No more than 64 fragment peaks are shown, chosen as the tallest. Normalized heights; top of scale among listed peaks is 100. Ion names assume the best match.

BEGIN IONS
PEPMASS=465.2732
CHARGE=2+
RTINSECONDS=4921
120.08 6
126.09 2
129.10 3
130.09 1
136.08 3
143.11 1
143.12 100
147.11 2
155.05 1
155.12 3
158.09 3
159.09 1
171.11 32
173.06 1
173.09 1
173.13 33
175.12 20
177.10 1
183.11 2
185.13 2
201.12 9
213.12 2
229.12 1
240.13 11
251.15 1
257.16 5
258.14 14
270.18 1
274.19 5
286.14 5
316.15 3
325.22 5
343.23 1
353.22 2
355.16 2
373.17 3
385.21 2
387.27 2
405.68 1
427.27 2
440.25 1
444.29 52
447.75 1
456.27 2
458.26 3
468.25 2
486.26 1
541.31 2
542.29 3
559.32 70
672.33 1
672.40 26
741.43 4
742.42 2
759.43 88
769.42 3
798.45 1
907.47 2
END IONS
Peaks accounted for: 175.12 [y(1)], 274.19 [y(2)], 387.27 [y(3)], 444.29 [y(4)], 559.32 [y(5)], 672.40 [y(6)], 759.43 [y(7)], 171.11 [b(2)], 258.14 [b(3)], 486.26 [b(5)], 158.09 [y(1)-17], 257.16 [y(2)-17], 427.27 [y(4)-17], 541.31 [y(5)-18], 542.29 [y(5)-17], 741.43 [y(7)-18], 240.13 [b(3)-18], 353.22 [b(4)-18], 468.25 [b(5)-18], 143.12 [a(2)], 458.26 [a(5)], 456.27 [precursor-18^2], 173.06 [DG internal], 173.13 [LS-28 internal], 183.11 [LS-18 internal], 201.12 [LS internal], 229.12 [LD internal], 270.18 [GLV internal], 286.14 [LDG internal], 316.15 [SLD internal], 373.17 [SLDG internal], 385.21 [DGLV internal]
Best candidate: GLSLDGLVR (confidence 99%)
Modified residues: none
Formula: C40H72N12O13
Mass error: -2.5 ppm
Matched intensity: 91%
Bond coverage: 7 of 8
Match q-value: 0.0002
From protein: EF-hand domain-containing protein (AXG93_4620s1440, A0A176VWZ9)
Residues: 80-88
Protein's organism: Marchantia polymorpha
Precursor neutral mass: 928.532 Da

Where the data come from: Species of origin: Marchantia polymorpha. Digestion was done with trypsin. Acquisition details: instrument Orbitrap Exploris 480, fragmentation HCD.